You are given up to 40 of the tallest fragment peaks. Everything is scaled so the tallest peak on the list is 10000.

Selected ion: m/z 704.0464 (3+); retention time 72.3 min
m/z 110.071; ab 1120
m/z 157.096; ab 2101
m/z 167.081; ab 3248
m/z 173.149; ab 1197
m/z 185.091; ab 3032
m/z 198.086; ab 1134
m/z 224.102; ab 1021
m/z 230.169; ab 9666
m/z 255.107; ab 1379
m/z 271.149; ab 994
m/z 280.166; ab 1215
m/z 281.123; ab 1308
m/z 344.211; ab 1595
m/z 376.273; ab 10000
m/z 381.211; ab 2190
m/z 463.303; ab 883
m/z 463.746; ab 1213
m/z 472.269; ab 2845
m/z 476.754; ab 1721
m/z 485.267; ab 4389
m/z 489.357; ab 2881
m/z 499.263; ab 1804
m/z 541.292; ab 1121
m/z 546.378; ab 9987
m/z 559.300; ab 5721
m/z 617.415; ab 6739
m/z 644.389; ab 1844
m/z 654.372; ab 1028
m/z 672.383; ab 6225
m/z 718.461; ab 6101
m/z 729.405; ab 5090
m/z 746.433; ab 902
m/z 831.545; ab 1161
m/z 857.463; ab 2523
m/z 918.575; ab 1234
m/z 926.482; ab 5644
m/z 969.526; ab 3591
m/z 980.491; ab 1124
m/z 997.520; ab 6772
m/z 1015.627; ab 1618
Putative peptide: [TMT6plex]-NQSLGQS[Phospho]APSLTAGLK[TMT6plex]
Confidence: very high, 99%
Other candidates: none
Modified residues: a TMT 6/10/11-plex tag on the N-terminus, phosphorylation on S7 and a TMT 6/10/11-plex tag on K16; Molecular formula: C82[13C]8H155N22[15N]2O31P; Precursor mass error: -3.0 ppm; Backbone bonds with an ion: 14 of 15; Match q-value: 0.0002; Neutral mass: 2109.117 Da; Order not fixed by the main ion series: S7-A8
Interpreted peaks: y1+ at 376.273; y3+ at 546.378; whole tag at 230.169; b8-H3PO4+ at 997.520; y4+ at 617.415; b4+ at 672.383; y5+ at 718.461; b3+ at 559.300; b7-H3PO4+ at 926.482; b5+ at 729.405; internal PS-H2O at 167.081; internal PS at 185.091; y2+ at 489.357; b2+ at 472.269; b6+ at 857.463; internal PS-CO at 157.096; a4+ at 644.389; y8+ at 1015.627; b1+ at 344.211; y7+ at 918.575; y6+ at 831.545; b3-H2O+ at 541.292; b4-H2O+ at 654.372

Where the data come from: Organism of origin: Homo sapiens. Enzyme used for proteolysis: trypsin. For these measurements the instrument was Q Exactive.